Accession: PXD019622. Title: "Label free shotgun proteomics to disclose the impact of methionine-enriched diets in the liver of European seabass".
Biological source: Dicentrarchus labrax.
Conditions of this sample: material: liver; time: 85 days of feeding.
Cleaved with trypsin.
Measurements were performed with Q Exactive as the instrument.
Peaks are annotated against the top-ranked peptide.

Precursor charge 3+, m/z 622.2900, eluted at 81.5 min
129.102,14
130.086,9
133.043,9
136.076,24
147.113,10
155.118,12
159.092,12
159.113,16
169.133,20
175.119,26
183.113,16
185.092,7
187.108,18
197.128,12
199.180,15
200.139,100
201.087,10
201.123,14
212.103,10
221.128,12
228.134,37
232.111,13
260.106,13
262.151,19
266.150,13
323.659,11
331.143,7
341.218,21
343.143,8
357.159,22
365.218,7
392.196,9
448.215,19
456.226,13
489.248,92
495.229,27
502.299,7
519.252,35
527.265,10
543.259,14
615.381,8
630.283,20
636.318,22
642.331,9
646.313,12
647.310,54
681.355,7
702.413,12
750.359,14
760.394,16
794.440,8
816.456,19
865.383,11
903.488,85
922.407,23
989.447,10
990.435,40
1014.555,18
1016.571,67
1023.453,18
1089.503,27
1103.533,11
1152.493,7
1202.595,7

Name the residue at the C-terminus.
Lysine, written K.

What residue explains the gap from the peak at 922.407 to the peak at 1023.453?
Between the peaks lies a gap of 101.046, matching threonine (T), for which the residue mass is 101.048.

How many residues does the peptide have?
Residues: 18.

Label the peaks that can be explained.
y1 +K 147.113, y4 +GGM 392.196, y5 +P 489.248, y6 +F 636.318, y7 +N 750.359, y8 +D 865.383, y9 +G 922.407, y10 +T 1023.453, y11 +E 1152.493, b2 +VS 187.108, b5 +PVC[+57.0215] 543.259, b6 +V 642.331, y1-H2O 129.102, y1-NH3 130.086, b3-H2O 266.150, b4-H2O 365.218, a2 159.113, int. PGG 212.103, int. C[+57.0215]VA 331.143, int. PGGM 343.143, int. PVC[+57.0215] 357.159, int. PVC[+57.0215]V 456.226, int. PVC[+57.0215]VA 527.265, immonium C(cam) 133.043

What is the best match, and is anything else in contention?
VSPVC[+57.0215]VAETGDNFPGGMK
Match probability: 99%
Further peaks fit a co-eluting peptide: NLLSNSLVVER (2+, m/z 622.35): y1 175.119, b2 228.134, b3 341.218, y4 502.299, y5 615.381, y6 702.413, y7 816.456, y8 903.488, y9 1016.571